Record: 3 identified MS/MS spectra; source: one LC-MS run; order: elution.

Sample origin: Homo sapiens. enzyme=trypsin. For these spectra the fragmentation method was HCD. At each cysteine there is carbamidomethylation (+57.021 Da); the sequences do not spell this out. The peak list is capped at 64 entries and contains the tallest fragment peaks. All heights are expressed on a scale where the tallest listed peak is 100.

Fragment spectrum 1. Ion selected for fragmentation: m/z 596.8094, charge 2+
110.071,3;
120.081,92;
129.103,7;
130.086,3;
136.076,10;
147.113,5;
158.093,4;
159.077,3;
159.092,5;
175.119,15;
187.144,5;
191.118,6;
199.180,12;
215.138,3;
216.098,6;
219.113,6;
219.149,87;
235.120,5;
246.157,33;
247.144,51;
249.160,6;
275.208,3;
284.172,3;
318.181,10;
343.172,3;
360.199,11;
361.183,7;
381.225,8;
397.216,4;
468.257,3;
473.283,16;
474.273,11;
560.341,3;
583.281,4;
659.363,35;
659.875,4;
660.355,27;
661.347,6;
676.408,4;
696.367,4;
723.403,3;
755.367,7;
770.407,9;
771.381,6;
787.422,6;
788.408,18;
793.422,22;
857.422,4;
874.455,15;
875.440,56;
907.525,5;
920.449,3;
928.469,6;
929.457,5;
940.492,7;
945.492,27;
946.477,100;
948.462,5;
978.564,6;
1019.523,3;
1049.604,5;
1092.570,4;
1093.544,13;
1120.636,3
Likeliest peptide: VFASQ[Deamidated]WLNAR (prob. 0.98)
Backbone bonds with an ion: 9 of 9; Stretches of unproven order: none
Fragment ions: {"y8+": 946.477, "imm. F": 120.081, "a2+": 219.149, "y7+": 875.440, "b2+": 247.144, "y5+": 659.363, "y2+": 246.157, "y6+": 788.408, "y4+": 473.283, "y1+": 175.119, "y9+": 1093.544, "y3+": 360.199, "b3+": 318.181, "int(FA)": 219.113, "int(FA-CO)": 191.118, "y8-H2O+": 928.469, "y6-NH3+": 771.381, "b8-H2O+": 929.457, "imm. W": 159.092, "y7-H2O+": 857.422, "y1-NH3+": 158.093, "y3-NH3+": 343.172, "int(AS)": 159.077}
Probable second peptide in the scan: ITNSGEFVFPLDSPHK [z=3] - y1+ 147.113, b2+ 215.138, y2+ 284.172, y3+ 381.225, y4+ 468.257, y5+ 583.281, y6+ 696.367, y7+ 793.422, y8+ 940.492

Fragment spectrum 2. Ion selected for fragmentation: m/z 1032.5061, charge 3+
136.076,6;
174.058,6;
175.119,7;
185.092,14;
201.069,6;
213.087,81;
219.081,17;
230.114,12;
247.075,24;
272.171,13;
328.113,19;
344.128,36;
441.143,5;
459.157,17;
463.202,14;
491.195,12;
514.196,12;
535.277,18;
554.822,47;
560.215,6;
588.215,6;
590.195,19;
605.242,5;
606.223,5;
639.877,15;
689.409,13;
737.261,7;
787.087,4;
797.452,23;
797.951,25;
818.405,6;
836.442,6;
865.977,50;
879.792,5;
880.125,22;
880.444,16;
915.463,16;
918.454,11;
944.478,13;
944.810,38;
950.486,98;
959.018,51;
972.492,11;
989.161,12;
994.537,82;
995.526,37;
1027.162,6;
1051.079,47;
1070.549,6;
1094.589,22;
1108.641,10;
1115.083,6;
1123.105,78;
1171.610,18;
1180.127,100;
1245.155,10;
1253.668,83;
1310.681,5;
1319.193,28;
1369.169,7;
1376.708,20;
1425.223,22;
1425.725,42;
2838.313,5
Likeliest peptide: MDPDMFNGSIAWHSEVGLPVYAHIRPR (prob. 0.99)
Backbone bonds with an ion: 17 of 26; Stretches of unproven order: M1-D2, S14-E15, G17-L18, P19-R25
Fragment ions: {"y21++": 1180.127, "y25+++": 950.486, "y22++": 1253.668, "y17++": 994.537, "int(DP)": 213.087, "y20++": 1123.105, "y16++": 959.018, "y15++": 865.977, "y9++": 554.822, "y18++": 1051.079, "y25++ iso1": 1425.725, "b3+": 344.128, "y23++": 1319.193, "y14++ iso1": 797.951, "b2+": 247.075, "y14++": 797.452, "y25++": 1425.223, "y19++": 1094.589, "y24++": 1376.708, "b5+": 590.195, "int(DPD)": 328.113, "y21-NH3++": 1171.610, "a2+": 219.081, "b4+": 459.157, "y11++": 639.877, "int(DP-CO)": 185.092, "y2+": 272.171, "y12++": 689.409, "int(PDMF)": 491.195, "y22-NH3++": 1245.155, "y9+": 1108.641, "y1+": 175.119, "b6+": 737.261, "imm. Y": 136.076, "int(PDMFN)": 605.242, "b4-H2O+": 441.143}

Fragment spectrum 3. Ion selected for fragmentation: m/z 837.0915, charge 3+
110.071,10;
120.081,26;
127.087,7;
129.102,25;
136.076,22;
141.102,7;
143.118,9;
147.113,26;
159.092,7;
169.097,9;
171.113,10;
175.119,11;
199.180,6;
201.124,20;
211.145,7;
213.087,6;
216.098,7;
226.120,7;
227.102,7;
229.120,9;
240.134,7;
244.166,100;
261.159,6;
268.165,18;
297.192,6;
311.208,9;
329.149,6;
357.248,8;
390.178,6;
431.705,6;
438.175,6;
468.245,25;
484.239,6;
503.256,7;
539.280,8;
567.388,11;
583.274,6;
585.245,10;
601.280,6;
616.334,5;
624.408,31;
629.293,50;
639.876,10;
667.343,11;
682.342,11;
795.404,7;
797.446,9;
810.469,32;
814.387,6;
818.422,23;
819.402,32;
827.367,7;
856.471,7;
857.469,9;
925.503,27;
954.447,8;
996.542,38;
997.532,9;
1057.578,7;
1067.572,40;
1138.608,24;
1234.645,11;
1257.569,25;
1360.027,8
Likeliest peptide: APAVEAGAGSSSSQGLAAADGEGPLLPK selected as M+1 (prob. 0.90)
Backbone bonds with an ion: 16 of 27; Stretches of unproven order: A1-P2, V4-E5, G7-A8, G9-G15, G21-E22, P24-L25
Fragment ions: {"y2+": 244.166, "y11+": 1067.572, "y10+": 996.542, "y8+": 810.469, "y6+": 624.408, "y9+": 925.503, "y1+": 147.113, "b5+": 468.245, "b15+": 1257.569, "y1-H2O+": 129.102, "y12+": 1138.608, "int(VE-CO)": 201.124, "int(PAV)": 268.165, "y5+": 567.388, "b8+": 667.343, "int(AV)": 171.113, "int(AV-CO)": 143.118, "int(VE)": 229.120, "b2+": 169.097, "y3+": 357.248, "b6+": 539.280, "a2+": 141.102, "b3+": 240.134, "int(PL)": 211.145, "int(SQ)": 216.098, "int(EAGA)": 329.149}